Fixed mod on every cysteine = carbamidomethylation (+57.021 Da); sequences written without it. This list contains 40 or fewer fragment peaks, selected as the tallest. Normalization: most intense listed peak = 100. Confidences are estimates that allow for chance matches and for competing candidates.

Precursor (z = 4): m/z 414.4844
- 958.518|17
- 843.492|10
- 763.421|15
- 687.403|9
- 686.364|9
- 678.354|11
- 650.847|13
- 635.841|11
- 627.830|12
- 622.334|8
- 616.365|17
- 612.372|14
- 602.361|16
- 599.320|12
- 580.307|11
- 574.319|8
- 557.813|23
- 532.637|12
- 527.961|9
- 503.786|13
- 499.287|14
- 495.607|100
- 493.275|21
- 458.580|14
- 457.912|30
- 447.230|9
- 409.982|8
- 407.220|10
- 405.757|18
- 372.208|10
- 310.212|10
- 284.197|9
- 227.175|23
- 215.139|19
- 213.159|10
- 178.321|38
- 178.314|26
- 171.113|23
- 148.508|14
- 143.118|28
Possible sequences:
1. GIITGDLGVDREGKPK - more likely than not, 75%
2. GILTGDLGVDREGKPK - less likely, 25%
Peaks accounted for for the leading candidate:
* 143.118 = a2
* 171.113 = b2
* 215.139 = int IT
* 227.175 = int II
* 284.197 = b3
* 407.220 = z7++
* 409.982 = parent-H2O++++
* 457.912 = y13+++
* 493.275 = y9++
* 495.607 = y14+++
* 527.961 = z15+++
* 557.813 = c11++
* 574.319 = c6
* 599.320 = z11++
* 622.334 = c12++
* 627.830 = z12++
* 635.841 = y12++
* 650.847 = c13++
* 678.354 = z13++
* 686.364 = y13++
* 687.403 = c7
* 763.421 = c15++
* 843.492 = c9
* 958.518 = c10

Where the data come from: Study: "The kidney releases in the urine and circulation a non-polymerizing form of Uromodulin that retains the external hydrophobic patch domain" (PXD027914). Recorded for this sample: organism: Homo sapiens; method: Orbitrap Fusion Lumos, trypsin digest, EThcD. Proteins were proteolysed with trypsin. The peptide ions were fragmented by EThcD.